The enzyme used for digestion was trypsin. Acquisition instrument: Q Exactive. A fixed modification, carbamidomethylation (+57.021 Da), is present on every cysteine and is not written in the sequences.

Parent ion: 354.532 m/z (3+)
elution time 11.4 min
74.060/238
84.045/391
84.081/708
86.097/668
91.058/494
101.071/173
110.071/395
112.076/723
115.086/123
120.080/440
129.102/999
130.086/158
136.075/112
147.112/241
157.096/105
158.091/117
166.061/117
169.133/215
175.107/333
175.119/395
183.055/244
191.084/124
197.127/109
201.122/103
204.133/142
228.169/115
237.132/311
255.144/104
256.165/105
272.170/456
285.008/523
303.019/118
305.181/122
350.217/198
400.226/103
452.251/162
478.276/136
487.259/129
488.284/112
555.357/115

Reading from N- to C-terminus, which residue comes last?
R, that is, arginine.

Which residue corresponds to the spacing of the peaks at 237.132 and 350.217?
The gap amounts to 113.085; the matching residue is leucine or isoleucine (L/I) at residue mass 113.084.

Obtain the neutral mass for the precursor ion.
Subtract 1.00728 from the m/z and multiply the result by 3: 1060.574 Da.

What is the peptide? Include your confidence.
VHLQPSQPR, probability 0.99

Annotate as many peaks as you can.
84.045 is imm(Q-NH3); 86.097 is imm(L/I); 101.071 is imm(Q); 110.071 is imm(H); 158.091 is y1-NH3; 175.119 is y1; 237.132 is b2; 255.144 is y2-NH3; 272.170 is y2; 350.217 is b3; 400.226 is y3; 478.276 is b4; 487.259 is y4